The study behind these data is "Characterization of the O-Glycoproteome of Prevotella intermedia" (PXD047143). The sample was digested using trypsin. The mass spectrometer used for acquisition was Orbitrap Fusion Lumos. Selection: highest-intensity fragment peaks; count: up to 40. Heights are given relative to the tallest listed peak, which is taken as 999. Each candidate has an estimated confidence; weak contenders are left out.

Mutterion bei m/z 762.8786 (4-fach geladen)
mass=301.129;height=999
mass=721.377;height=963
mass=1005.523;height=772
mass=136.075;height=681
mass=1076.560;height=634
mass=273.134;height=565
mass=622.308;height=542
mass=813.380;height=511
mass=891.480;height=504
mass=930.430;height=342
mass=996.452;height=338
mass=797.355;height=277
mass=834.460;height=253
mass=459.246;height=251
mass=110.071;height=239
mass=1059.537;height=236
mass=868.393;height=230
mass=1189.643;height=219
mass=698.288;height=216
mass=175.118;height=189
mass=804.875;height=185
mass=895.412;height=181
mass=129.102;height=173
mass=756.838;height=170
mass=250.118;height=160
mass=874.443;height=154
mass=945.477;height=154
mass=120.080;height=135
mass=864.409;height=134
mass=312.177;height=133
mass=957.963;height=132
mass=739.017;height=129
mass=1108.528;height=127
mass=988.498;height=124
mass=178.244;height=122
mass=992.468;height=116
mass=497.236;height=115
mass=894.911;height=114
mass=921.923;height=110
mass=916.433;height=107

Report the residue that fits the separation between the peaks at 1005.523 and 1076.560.
A gap of 71.037 fits alanine (A), residue mass 71.037.

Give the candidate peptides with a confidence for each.
HYPGENVAQGKDDTLYALANGIVYFHR
P(correct): 0.99

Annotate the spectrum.
y1 +R (175.118), y2 +H (312.177), y3 +F (459.246), y4 +Y (622.308), y5 +V (721.377), y6 +I (834.460), y7 +G (891.480), y8 +N (1005.523), y9 +A (1076.560), y10 +L (1189.643), b2 +HY (301.129), b6 (698.288), b7 +V (797.355), b8 +A (868.393), b9 +Q (996.452), b14^2 (756.838), b15^2 +L (813.380), b16^2 +Y (894.911), b17^2 +A (930.430), b21^3 (739.017), y8-NH3 (988.498), y9-NH3 (1059.537), b17-NH3^2 (921.923), a2 (273.134), PGENV internal (497.236), imm(H) (110.071), imm(F) (120.080), imm(Y) (136.075), b16^2+i (895.412)

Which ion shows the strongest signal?
Ion: b2. m/z: 301.129. Corresponds to the first 2 residues (HY), charge 1+.

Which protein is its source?
Large ribosomal subunit protein bL27 (rpmA, A0A0H5B463), residues 45 to 71.

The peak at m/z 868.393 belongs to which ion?
That's b8 at m/z 868.393, in other words the first 8 residues (HYPGENVA), charge 1+.

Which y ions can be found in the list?
y1, y2, y3, y4, y5, y6, y7, y8, y9 and y10.